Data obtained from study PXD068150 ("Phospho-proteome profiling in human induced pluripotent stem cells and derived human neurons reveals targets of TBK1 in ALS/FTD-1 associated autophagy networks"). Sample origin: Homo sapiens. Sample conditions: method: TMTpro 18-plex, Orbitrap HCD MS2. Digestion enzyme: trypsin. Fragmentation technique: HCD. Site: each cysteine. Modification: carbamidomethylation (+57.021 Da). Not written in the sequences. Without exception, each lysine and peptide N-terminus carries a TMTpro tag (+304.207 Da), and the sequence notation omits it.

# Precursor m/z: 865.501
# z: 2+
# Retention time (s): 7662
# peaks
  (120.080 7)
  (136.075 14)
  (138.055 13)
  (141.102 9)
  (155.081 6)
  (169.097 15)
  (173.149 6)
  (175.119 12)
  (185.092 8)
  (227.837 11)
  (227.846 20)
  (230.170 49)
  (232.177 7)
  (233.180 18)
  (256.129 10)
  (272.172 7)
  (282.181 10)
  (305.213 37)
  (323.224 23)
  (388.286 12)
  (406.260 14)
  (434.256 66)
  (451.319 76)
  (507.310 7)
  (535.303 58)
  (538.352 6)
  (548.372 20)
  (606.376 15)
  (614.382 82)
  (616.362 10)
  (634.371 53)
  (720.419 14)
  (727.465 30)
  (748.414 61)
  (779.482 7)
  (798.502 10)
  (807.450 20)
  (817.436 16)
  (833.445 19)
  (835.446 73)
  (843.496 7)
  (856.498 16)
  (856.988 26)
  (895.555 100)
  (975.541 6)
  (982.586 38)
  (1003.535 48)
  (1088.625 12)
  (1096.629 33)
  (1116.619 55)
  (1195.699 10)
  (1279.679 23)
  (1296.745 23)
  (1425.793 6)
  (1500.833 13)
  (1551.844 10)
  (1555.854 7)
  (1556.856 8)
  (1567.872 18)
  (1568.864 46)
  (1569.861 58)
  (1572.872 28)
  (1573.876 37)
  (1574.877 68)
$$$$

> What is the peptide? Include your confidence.
ETVNSPAIYK
Confidence: 0.99

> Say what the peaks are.
immonium Y (136.075); internal PA-CO (141.102); internal PA (169.097); internal SP (185.092); internal SPA (256.129); internal PAI (282.181); tag ion (305.213); a1 (406.260); b1 (434.256); y1 (451.319); a2 (507.310); b2 (535.303); a3 (606.376); y2 (614.382); b3-H2O (616.362); b3 (634.371); a4 (720.419); y3 (727.465); b4 (748.414); y4 (798.502); a5 (807.450); b5-H2O (817.436); b5 (835.446); parent-H2O²⁺ (856.498); parent-NH3²⁺ (856.988); y5 (895.555); a7 (975.541); y6 (982.586); b7 (1003.535); a8 (1088.625); y7 (1096.629); b8 (1116.619); y8 (1195.699); b9 (1279.679); y9 (1296.745)

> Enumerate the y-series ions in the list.
y1, y2, y3, y4, y5, y6, y7, y8 and y9.